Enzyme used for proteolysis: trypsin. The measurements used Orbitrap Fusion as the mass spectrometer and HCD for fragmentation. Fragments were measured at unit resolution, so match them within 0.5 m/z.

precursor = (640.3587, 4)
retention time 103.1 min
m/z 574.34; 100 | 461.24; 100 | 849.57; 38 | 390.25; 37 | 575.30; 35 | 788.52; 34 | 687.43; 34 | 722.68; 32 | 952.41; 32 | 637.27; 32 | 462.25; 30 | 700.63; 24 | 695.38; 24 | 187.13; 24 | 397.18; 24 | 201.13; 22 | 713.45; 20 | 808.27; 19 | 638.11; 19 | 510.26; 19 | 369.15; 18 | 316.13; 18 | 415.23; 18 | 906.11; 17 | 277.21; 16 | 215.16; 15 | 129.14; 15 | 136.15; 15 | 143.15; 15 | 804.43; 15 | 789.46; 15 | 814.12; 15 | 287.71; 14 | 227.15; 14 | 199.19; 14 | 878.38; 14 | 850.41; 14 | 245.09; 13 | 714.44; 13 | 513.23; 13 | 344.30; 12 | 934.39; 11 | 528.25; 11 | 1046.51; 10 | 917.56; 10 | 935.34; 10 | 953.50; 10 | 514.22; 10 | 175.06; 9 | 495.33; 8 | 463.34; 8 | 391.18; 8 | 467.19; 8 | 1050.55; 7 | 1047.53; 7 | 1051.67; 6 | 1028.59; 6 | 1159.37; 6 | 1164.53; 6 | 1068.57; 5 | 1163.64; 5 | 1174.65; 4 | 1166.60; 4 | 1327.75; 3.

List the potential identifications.
EDAVLYLLEIPKGETVTILAQSR
ID confidence: 99%

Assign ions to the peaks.
175.06 [y1], 390.25 [y3], 461.24 [y4], 574.34 [y5], 287.71 [y5²⁺], 687.43 [y6], 344.30 [y6²⁺], 788.52 [y7], 1174.65 [y11], 700.63 [y13²⁺], 467.19 [y13³⁺], 878.38 [y16²⁺], 934.39 [y17²⁺], 245.09 [b2], 316.13 [b3], 415.23 [b4], 528.25 [b5], 804.43 [b7], 917.56 [b8], 1046.51 [b9], 227.15 [b2-H2O], 397.18 [b4-H2O], 510.26 [b5-H2O], 1028.59 [b9-H2O], 136.15 [Y immonium], 391.18 [y3 13C], 462.25 [y4 13C], 575.30 [y5 13C], 789.46 [y7 13C], 1047.53 [b9 13C]

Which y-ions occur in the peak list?
y1, y3, y4, y5, y6, y7, y11, y13, y16 and y17.

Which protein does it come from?
Tight junction protein 2 (Tjp2, Q9Z0U1), residues 549 to 571.

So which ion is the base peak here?
The peak at m/z 574.34 belongs to y5, i.e. the last 5 residues (LAQSR), charge 1+.